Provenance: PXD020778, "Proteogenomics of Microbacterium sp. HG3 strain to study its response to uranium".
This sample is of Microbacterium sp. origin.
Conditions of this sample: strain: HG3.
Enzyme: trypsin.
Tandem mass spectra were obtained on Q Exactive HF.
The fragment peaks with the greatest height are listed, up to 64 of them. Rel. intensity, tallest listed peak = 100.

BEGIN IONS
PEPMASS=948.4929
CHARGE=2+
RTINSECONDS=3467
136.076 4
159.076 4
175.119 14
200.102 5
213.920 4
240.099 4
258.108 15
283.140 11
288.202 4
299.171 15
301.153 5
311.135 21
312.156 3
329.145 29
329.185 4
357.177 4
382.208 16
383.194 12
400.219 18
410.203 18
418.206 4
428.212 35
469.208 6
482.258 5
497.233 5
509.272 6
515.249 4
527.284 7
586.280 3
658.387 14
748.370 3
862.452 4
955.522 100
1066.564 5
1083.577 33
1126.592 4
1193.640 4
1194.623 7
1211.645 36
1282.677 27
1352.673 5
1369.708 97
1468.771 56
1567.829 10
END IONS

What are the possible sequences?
{"EGAAVVSAQQPAEAAEVLR": "confident, 99%"}

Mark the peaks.
159.076 is a2, 175.119 is y1, 200.102 is int AQ, 240.099 is b3-H2O, 258.108 is b3, 288.202 is y2, 299.171 is int GAAV, 301.153 is a4, 311.135 is b4-H2O, 329.145 is b4, 400.219 is a5, 410.203 is b5-H2O, 428.212 is b5, 509.272 is b6-H2O, 527.284 is b6, 658.387 is y6, 955.522 is y9, 1066.564 is y10-NH3, 1083.577 is y10, 1194.623 is y11-NH3, 1211.645 is y11, 1282.677 is y12, 1352.673 is y13-NH3, 1369.708 is y13, 1468.771 is y14, 1567.829 is y15

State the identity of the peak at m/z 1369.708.
It is y13 at m/z 1369.708: the last 13 residues (SAQQPAEAAEVLR), charge 1+.